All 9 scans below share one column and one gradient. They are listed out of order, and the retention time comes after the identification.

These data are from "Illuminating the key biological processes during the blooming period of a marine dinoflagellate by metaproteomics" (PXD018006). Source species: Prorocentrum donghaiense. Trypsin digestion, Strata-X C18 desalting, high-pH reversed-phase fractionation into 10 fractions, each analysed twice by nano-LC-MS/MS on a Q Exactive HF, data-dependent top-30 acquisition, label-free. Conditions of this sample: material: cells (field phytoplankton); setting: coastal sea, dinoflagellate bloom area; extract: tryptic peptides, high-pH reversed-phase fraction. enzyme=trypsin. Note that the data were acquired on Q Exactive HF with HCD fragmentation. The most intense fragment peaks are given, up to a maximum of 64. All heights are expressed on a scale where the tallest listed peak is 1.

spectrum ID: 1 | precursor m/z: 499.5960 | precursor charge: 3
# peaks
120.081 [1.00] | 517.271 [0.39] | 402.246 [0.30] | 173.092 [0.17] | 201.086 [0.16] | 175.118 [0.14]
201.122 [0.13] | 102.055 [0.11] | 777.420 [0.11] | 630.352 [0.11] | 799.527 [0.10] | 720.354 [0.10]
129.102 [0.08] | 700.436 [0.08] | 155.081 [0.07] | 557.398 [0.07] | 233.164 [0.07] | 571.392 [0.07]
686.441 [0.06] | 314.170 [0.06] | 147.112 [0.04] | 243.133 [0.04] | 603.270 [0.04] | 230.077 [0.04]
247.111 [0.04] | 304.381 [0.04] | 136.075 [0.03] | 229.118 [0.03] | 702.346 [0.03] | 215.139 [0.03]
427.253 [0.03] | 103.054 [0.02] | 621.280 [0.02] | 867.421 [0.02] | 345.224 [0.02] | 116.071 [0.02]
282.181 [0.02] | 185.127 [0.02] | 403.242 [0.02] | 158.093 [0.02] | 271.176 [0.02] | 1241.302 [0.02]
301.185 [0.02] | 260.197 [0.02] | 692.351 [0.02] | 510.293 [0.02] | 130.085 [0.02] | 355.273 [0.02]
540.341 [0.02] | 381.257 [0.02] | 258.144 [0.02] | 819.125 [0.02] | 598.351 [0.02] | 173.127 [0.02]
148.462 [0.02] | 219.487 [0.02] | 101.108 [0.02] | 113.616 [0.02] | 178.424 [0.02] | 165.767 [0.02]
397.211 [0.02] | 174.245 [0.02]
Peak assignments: y1 (175.118), y3 (345.224), y4 (402.246), y5 (517.271), y6 (630.352), y7 (777.420), b2 (258.144), b5 (621.280), b6 (720.354), b7 (867.421), y1-NH3 (158.093), y2-NH3 (271.176), b5-H2O (603.270), b6-H2O (702.346), a1 (101.108), internal TV-CO (173.127), internal TV (201.122), internal ID (229.118), internal DGG (230.077), immonium E (102.055), immonium F (120.081)
Hits:
1. KEDFTVFIDGGIR	0.99
Recorded at 41.5 min

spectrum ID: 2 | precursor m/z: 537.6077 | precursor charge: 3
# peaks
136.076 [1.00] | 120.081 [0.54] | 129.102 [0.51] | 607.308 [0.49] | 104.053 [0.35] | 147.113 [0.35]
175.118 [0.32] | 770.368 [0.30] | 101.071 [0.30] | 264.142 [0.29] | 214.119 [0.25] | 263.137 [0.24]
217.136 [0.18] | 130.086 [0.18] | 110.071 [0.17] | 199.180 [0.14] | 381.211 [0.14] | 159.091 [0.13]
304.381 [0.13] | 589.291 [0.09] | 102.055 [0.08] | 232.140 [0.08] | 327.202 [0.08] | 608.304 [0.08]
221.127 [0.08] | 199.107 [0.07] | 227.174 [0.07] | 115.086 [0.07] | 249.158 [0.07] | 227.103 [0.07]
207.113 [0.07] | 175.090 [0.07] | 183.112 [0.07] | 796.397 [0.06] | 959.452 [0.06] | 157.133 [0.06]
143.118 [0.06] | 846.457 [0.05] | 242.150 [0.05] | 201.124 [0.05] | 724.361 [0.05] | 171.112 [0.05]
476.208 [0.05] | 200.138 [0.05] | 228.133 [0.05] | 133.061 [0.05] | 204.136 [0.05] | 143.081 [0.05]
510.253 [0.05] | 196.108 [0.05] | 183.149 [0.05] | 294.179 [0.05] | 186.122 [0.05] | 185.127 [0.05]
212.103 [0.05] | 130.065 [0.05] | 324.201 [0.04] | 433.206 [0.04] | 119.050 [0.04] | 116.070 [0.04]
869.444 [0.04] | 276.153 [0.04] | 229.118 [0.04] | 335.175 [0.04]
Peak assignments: y1 (147.113), y2 (294.179), y3 (381.211), y4 (510.253), y5 (607.308), y6 (770.368), y7 (869.444), b2 (214.119), b3 (327.202), y1-H2O (129.102), y1-NH3 (130.086), y5-H2O (589.291), b2-H2O (196.108), b7-H2O (724.361), a2 (186.122), internal LA-CO (157.133), internal TV-H2O (183.112), internal LA (185.127), internal PE-CO (199.107), internal NL-CO (200.138), internal TV (201.124), internal PE (227.103), internal NL (228.133), internal VY (263.137), immonium Q (101.071), immonium E (102.055), immonium F (120.081), immonium Y (136.076)
Hits:
1. VNLADQTVYPESFK	0.99
Recorded at 34.2 min

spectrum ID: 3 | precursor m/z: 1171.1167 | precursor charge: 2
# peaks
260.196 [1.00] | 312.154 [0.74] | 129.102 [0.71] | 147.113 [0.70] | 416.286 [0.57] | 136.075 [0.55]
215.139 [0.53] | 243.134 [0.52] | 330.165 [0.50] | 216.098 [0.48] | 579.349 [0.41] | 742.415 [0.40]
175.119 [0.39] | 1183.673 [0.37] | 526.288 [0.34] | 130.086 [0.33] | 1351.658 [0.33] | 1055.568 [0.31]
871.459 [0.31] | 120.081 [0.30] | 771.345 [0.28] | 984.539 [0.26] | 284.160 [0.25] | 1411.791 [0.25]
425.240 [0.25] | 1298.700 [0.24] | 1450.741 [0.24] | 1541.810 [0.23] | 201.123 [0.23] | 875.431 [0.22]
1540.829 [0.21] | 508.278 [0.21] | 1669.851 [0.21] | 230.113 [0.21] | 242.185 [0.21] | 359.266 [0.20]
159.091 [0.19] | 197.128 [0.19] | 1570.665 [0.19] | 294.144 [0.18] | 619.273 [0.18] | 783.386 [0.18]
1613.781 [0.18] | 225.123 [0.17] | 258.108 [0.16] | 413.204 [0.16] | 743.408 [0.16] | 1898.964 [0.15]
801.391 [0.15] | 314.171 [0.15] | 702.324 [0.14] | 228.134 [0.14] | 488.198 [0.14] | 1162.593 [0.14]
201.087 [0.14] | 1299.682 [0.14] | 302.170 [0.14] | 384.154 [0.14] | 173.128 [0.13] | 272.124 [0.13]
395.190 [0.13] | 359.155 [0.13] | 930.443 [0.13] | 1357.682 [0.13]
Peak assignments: y1 (147.113), y2 (260.196), y3 (359.266), y4 (416.286), y5 (579.349), y6 (742.415), y7 (871.459), y8 (984.539), y9 (1055.568), y10 (1183.673), y11 (1298.700), y12 (1411.791), y13 (1540.829), y14 (1669.851), y16 (1898.964), b2 (243.134), b3 (330.165), b7 (801.391), b8 (930.443), b12 (1357.682), y1-H2O (129.102), y1-NH3 (130.086), y2-H2O (242.185), b2-H2O (225.123), b3-H2O (312.154), b4-H2O (425.240), b5-H2O (526.288), b7-H2O (783.386), a2 (215.139), a3 (302.170), precursor-NH3++ (1162.593), internal LS-CO (173.128), internal LS (201.123), internal TQ (230.113), internal QE (258.108), internal ALE (314.171), internal TQE (359.155), internal YYG (384.154), internal TQEE (488.198), immonium Y (136.075)
Hits:
1. ELSLTQEELDKALEYYGVLK	0.99
Recorded at 53.6 min

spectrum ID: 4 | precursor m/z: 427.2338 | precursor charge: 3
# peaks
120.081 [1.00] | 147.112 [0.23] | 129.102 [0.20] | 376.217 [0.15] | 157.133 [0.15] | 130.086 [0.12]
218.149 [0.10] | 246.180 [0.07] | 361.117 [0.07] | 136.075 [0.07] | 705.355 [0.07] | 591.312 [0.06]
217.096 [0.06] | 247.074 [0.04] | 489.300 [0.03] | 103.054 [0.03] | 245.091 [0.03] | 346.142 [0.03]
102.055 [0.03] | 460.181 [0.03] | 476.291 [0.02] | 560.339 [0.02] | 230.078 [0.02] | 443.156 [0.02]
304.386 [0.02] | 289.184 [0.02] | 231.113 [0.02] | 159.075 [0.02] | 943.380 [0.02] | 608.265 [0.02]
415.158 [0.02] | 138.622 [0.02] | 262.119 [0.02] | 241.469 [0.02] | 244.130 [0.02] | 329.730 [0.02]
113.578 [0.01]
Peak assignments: y1 (147.112), y2 (218.149), y3 (289.184), y4 (376.217), y5 (489.300), y6 (560.339), b5 (591.312), y1-H2O (129.102), y1-NH3 (130.086), a2 (157.133), immonium E (102.055), immonium Y (136.075)
Hits:
1. AIKDYEALSAAK	0.99
Recorded at 22.0 min

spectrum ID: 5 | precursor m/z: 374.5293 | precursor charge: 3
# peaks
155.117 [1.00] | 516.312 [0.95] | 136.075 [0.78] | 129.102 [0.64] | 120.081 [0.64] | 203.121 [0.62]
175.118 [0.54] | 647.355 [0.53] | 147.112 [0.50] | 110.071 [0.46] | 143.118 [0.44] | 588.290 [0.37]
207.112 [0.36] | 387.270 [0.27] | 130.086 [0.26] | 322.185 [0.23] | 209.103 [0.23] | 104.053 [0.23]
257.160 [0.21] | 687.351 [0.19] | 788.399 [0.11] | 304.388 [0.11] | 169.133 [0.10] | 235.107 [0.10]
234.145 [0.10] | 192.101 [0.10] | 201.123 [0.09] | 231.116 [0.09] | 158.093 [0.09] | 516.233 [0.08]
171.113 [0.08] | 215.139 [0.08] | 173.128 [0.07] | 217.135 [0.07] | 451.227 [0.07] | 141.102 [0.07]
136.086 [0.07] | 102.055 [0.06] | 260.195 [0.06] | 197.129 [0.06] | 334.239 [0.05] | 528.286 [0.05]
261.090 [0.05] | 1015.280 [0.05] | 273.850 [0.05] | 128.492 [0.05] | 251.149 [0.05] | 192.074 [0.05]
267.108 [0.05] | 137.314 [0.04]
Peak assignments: y1 (175.118), y2 (322.185), y3 (451.227), y4 (588.290), y5 (687.351), y6 (788.399), b2 (171.113), y1-NH3 (158.093), a2 (143.118), immonium E (102.055), immonium H (110.071), immonium F (120.081), immonium Y (136.075)
Hits:
1. VAYTVHEFR	0.99
Recorded at 21.6 min

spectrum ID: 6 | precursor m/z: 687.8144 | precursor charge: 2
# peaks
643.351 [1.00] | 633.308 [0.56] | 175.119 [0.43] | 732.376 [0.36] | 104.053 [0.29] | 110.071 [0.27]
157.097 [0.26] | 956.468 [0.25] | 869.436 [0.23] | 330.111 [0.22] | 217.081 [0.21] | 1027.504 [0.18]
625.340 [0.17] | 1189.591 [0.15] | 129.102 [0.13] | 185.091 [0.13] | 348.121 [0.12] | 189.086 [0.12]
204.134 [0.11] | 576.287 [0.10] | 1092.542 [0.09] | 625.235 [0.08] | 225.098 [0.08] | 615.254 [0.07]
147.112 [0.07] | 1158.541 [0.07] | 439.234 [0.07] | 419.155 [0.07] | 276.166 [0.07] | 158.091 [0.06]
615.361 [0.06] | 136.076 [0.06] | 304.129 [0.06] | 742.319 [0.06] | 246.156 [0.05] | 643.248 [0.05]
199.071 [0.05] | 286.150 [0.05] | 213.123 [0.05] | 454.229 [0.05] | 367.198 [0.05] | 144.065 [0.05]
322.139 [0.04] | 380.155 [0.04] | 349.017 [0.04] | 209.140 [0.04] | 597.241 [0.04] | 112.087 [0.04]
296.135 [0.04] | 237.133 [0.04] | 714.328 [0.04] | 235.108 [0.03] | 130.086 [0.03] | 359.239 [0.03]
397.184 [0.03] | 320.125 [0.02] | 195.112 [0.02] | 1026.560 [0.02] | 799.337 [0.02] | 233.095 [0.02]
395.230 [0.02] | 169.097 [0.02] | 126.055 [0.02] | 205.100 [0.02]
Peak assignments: y1 (175.119), y2 (276.166), y4 (576.287), y5 (633.308), y6 (732.376), y7 (869.436), y8 (956.468), y9 (1027.504), y10 (1158.541), b2 (217.081), b3 (348.121), b4 (419.155), b6 (643.248), b7 (742.319), b8 (799.337), y1-NH3 (158.091), b2-H2O (199.071), b3-H2O (330.111), b6-H2O (625.235), a2 (189.086), a3 (320.125), a6 (615.254), internal VG-CO (129.102), internal VG (157.097), internal TM-CO (205.100), internal HV-CO (209.140), internal SH (225.098), internal TM (233.095), internal HV (237.133), internal ASH (296.135), immonium M (104.053), immonium H (110.071), immonium R-NH3 (112.087), immonium Y (136.076)
Hits:
1. DTMASHVGHYTR	0.99
Recorded at 17.0 min

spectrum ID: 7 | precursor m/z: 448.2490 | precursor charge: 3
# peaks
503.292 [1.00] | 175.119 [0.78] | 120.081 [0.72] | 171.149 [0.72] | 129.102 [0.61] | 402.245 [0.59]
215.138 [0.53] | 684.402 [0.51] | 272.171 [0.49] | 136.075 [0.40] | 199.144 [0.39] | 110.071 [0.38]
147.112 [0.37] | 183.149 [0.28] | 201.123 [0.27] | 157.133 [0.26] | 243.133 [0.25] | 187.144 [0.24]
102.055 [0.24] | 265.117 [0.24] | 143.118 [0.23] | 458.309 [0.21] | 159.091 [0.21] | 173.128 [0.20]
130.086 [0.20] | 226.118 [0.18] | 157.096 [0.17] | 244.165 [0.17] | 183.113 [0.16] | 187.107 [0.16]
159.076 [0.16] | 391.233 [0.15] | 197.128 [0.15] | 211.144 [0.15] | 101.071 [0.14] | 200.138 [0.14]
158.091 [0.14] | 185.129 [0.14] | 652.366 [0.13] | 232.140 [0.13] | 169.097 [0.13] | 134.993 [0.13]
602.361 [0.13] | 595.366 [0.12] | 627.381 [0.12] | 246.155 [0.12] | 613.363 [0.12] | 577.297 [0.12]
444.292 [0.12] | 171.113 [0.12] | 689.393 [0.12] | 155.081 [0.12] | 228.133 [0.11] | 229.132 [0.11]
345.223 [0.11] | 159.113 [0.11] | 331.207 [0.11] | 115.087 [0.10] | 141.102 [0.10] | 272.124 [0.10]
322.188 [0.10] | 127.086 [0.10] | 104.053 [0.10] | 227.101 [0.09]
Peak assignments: y1 (175.119), y2 (246.155), y3 (345.223), y4 (402.245), y5 (503.292), y6 (602.361), y7 (689.393), b2 (199.144), y1-NH3 (158.091), y2-NH3 (229.132), a2 (171.149), internal GVA (228.133), internal VDG (272.124)
Hits:
1. VVVDGPSSVTGVAR	0.99
Recorded at 24.4 min

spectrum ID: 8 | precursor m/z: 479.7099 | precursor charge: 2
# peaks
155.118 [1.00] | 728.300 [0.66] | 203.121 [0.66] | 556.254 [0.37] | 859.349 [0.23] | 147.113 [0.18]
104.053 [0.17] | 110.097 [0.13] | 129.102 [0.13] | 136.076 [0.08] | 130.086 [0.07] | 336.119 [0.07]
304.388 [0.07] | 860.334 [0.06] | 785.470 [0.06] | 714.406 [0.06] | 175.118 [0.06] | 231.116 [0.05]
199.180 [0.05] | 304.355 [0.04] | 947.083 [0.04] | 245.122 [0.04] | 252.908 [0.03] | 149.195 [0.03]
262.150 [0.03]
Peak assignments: y1 (175.118), y2 (262.150), y4 (556.254), y6 (728.300), y7 (859.349), b2 (231.116), y2-NH3 (245.122), a2 (203.121), internal GDY (336.119), immonium M (104.053), immonium Y (136.076)
Hits:
1. VMGDYMSR	0.99
Recorded at 21.2 min

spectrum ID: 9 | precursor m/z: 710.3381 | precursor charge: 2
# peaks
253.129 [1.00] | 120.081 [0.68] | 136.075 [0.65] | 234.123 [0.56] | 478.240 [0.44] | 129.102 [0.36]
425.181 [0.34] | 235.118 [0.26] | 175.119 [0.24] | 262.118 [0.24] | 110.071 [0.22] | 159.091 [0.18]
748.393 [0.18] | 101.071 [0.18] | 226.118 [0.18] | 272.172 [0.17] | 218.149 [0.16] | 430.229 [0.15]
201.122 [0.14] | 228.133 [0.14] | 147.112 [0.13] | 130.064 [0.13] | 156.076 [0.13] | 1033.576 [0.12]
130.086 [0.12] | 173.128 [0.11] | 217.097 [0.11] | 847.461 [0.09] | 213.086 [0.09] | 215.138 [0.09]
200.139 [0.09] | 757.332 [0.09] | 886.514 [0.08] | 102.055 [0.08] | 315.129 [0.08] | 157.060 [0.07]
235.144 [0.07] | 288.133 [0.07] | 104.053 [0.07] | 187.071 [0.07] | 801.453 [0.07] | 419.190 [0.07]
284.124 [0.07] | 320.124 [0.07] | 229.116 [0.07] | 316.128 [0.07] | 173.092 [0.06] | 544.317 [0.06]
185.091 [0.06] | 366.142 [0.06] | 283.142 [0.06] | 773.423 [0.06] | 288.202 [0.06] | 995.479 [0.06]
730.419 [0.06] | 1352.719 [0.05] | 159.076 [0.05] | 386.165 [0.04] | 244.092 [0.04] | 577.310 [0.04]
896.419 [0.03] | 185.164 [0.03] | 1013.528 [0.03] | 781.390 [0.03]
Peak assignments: y1 (156.076), y2 (253.129), y4 (478.240), y5 (577.310), y7 (781.390), y8 (896.419), y9 (995.479), b2 (262.118), b3 (425.181), y2-H2O (235.118), a2 (234.123), internal PQ (226.118), internal DGF (320.124), internal VDGF (419.190), immonium Q (101.071), immonium H (110.071), immonium F (120.081), immonium Y (136.075)
Hits:
1. NFYVDGFVPQPH	0.99
Recorded at 40.7 min